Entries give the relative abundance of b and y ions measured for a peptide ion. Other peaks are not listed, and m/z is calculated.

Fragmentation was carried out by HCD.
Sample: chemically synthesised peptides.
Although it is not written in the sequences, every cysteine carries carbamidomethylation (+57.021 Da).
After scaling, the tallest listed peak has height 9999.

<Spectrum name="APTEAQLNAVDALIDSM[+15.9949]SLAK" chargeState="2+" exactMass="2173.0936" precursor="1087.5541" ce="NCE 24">
<mz_array>147.113 169.097 218.150 270.145 331.234 399.187 418.266 470.225 565.301 598.283 652.333 711.367 767.360 825.410 852.945 880.444 896.447 993.529 995.516 1003.509 1052.036 1064.566 1110.543 1179.593 1181.580 1278.661 1294.664 1349.698 1407.748 1463.741 1522.775 1576.825 1704.884 1775.921</mz_array>
<intensity_array>1239 678 1907 1133 821 5214 1655 5375 1084 8525 4785 9755 7250 4135 525 5961 4577 3664 6254 542 1462 4729 3025 9999 2761 6122 2485 4721 2057 7455 883 3496 1346 697</intensity_array>
<ann>"y1" "b2" "y2" "b3" "y3" "b4" "y4" "b5" "y5" "b6" "y6" "b7" "y7" "b8" "y16++" "y8" "b9" "y9" "b10" "y19++" "y20++" "y10" "b11" "y11" "b12" "y12" "b13" "y13" "b14" "y14" "b15" "y15" "y16" "y17"</ann>
</Spectrum>

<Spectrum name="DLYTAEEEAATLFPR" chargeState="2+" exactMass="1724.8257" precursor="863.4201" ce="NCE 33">
<mz_array>175.119 229.118 272.172 392.182 419.240 493.229 532.324 564.266 633.372 693.309 704.409 775.446 822.352 904.489 951.394 1022.431 1033.531 1093.468 1162.574 1233.611 1334.659 1497.722</mz_array>
<intensity_array>1496 5117 7309 2641 6308 1893 2251 771 5180 859 5341 6308 665 6323 434 671 7768 279 9999 8398 7192 1251</intensity_array>
<ann>"y1" "b2" "y2" "b3" "y3" "b4" "y4" "b5" "y5" "b6" "y6" "y7" "b7" "y8" "b8" "b9" "y9" "b10" "y10" "y11" "y12" "y13"</ann>
</Spectrum>

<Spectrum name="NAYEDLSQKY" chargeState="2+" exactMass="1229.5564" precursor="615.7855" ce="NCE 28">
<mz_array>182.081 186.087 310.176 349.151 438.235 441.714 478.193 523.245 525.267 558.764 593.220 638.351 706.304 753.378 793.336 882.420 921.395 1045.484 1049.490 1116.521</mz_array>
<intensity_array>1111 7011 3361 4523 1032 56 601 1219 3584 146 648 1927 571 4336 225 6982 149 9999 59 833</intensity_array>
<ann>"y1" "b2" "y2" "b3" "y3" "y7++" "b4" "y8++" "y4" "y9++" "b5" "y5" "b6" "y6" "b7" "y7" "b8" "y8" "b9" "y9"</ann>
</Spectrum>

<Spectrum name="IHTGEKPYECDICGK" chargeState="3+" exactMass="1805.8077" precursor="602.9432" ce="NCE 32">
<mz_array>147.113 204.134 251.150 352.198 364.165 376.657 382.208 409.219 463.740 477.249 528.261 538.262 571.236 592.276 608.277 635.284 665.790 666.357 699.805 722.332 728.316 752.307 778.840 847.369 881.349 1044.412 1141.465</mz_array>
<intensity_array>832 2076 9999 994 2705 164 108 87 142 1616 133 374 2030 674 115 1481 787 140 157 314 1650 1700 8333 438 1326 670 3698</intensity_array>
<ann>"y1" "y2" "b2" "b3" "y3" "y6++" "b7++" "b4" "b8++" "y4" "b9++" "b5" "y9++" "y5" "b10++" "y10++" "b11++" "b6" "y11++" "b12++" "y12++" "y6" "y13++" "y14++" "y7" "y8" "y9"</ann>
</Spectrum>

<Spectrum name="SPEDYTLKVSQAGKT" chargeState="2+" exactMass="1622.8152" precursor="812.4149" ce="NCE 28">
<mz_array>120.066 185.092 248.160 305.182 314.135 376.219 429.162 504.278 516.806 591.310 592.225 598.338 624.809 655.851 660.328 688.838 690.378 693.273 720.372 752.886 768.899 806.357 818.473 931.557 934.452 1032.605 1033.520 1120.552 1195.668 1248.611 1310.695 1319.648 1376.669 1439.738</mz_array>
<intensity_array>171 3811 3066 3520 3112 3200 7411 1117 169 5546 3215 1684 271 2013 740 710 3950 2614 3203 9999 5346 2522 5917 3142 1605 4770 4130 1218 2600 1562 2190 2656 1725 1556</intensity_array>
<ann>"y1" "b2" "y2" "y3" "b3" "y4" "b4" "y5" "y10++" "y6" "b5" "y11++" "b11++" "y12++" "b12++" "b13++" "y7" "b6" "y13++" "b14++" "y14++" "b7" "y8" "y9" "b8" "y10" "b9" "b10" "y11" "b11" "y12" "b12" "b13" "y13"</ann>
</Spectrum>

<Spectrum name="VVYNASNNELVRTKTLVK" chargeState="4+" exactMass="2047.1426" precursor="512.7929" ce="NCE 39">
<mz_array>147.113 199.144 246.181 359.265 362.207 423.282 460.313 472.816 476.250 529.358 530.286 547.287 593.880 650.365 650.901 689.456 707.922 751.438 786.957 843.979 845.557 925.510 944.625</mz_array>
<intensity_array>9999 6747 5458 1505 998 550 1743 1424 868 2230 568 861 1677 406 2250 490 2116 3586 4008 2558 875 676 837</intensity_array>
<ann>"y1" "b2" "y2" "y3" "b3" "y7++" "y4" "y8++" "b4" "y9++" "b14+++" "b5" "y10++" "y17+++" "y11++" "y6" "y12++" "y13++" "y14++" "y15++" "y7" "y16++" "y8"</ann>
</Spectrum>

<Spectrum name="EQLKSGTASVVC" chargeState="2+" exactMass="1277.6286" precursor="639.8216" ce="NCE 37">
<mz_array>179.048 258.108 278.117 371.193 377.185 408.217 451.733 499.287 586.320 643.341 815.426 902.458 908.451 1001.526 1021.535</mz_array>
<intensity_array>9999 934 2475 340 23 26 51 94 224 78 133 388 80 233 40</intensity_array>
<ann>"y1" "b2" "y2" "b3" "y3" "b8++" "b9++" "b4" "b5" "b6" "b8" "b9" "y9" "b10" "y10"</ann>
</Spectrum>